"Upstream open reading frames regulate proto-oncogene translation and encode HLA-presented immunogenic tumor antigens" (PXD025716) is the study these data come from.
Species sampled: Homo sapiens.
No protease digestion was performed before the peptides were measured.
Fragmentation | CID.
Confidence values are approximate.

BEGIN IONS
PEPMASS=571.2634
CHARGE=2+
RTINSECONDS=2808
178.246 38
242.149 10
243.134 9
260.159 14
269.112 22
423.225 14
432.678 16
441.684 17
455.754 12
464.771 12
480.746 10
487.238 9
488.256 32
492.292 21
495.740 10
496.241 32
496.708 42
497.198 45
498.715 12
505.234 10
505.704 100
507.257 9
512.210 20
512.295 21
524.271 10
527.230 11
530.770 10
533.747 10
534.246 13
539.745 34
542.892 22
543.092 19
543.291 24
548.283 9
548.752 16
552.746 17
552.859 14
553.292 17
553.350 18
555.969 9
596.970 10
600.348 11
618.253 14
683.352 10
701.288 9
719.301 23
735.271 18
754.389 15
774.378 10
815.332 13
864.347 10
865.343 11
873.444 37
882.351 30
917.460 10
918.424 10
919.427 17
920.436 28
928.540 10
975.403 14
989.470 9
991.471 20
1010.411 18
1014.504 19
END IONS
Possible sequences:
- DGMNSLTYQL, fair, 80%
- VQM(+15.99)ENTYQL, speculative, 10%
The fragments do not clearly separate these candidates.
Neutral mass: 1140.512 Da
Identified fragments under the best match:
260.159 y2 +QL
423.225 y3 +Y
524.271 y4 +T
618.253 b6
719.301 b7 +T
882.351 b8 +Y
1010.411 b9 +Q
242.149 y2-H2O
243.134 y2-NH3
701.288 b7-H2O
864.347 b8-H2O
865.343 b8-NH3